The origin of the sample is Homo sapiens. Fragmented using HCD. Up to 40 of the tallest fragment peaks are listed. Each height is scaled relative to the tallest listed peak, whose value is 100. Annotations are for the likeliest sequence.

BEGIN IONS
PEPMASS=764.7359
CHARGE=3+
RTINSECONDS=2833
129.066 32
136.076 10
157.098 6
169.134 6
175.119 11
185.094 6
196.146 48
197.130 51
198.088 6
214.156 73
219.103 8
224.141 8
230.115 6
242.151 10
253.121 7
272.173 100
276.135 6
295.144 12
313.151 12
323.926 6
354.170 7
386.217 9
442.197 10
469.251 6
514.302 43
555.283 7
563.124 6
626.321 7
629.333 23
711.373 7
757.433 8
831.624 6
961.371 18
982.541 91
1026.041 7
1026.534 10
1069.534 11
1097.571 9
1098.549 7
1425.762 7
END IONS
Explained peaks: y1 175.12, y2 272.17, y4 514.30, y5 629.33, y6 757.43, y8 982.54, y9 1097.57, y12 1425.76, y18++ 1026.04, b2 242.15, b2-H2O 224.14, a2 214.16, int PS-CO 157.10, int PS 185.09, int PSQ-H2O 295.14, int PSQ 313.15, int PSQE 442.20, int PSQEL 555.28, int PSQELA 626.32, int PQKDIE 711.37, y18++ iso1 1026.53
First choice: QIPSQELASQIDPQKDIEPR (prob. 90%)
Modified residues: none | Chemical formula: C98H162N28O35 | Theoretical neutral mass: 2291.1757 Da | Mass error: +4.4 ppm | Source protein: Zinc finger protein 281 (ZNF281, Q9Y2X9) | Residues: 804-823 | Taxon: Homo sapiens | Stretches of unproven order: Q1-I2, P3-A8, S9-I11, P13-Q14, I17-E18